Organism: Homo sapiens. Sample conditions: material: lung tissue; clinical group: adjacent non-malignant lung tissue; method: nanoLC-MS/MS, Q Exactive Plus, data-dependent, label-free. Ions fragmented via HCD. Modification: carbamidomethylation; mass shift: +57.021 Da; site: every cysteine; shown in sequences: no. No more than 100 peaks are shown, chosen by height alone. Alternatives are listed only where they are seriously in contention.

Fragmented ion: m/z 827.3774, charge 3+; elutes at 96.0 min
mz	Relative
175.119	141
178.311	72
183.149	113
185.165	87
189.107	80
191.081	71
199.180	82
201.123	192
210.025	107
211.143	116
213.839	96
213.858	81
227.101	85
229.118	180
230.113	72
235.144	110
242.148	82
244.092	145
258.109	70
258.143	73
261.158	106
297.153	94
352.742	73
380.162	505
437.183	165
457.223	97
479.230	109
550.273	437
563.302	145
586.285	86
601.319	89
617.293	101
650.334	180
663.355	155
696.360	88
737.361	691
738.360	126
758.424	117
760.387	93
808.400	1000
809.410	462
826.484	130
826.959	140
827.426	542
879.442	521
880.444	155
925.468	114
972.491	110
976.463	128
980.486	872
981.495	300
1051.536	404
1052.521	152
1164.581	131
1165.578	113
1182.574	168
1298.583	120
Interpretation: [Carbamyl]-CYVALDFEQEMATAASSSSLEK (confidence 90%)
Mods: carbamylation on the N-terminus; Molecular formula: C104H162N26O40S2; Theoretical neutral mass: 2479.0883 Da; Precursor error: +8.9 ppm; Explained intensity: 51%; Residues the ladder does not order: C1-E10, S18-K22
Fragment ions: 808.40 = y8; 980.49 = y10; 737.36 = y7; 879.44 = y9; 809.41 = y8+i; 1051.54 = y11; 981.50 = y10+i; 201.12 = internal-SL; 229.12 = internal-LD; 650.33 = y6; 1182.57 = y12; 880.44 = y9+i; 563.30 = y5; 738.36 = y7+i; 258.14 = y2-18; 230.11 = internal-AAS; 258.11 = internal-EQ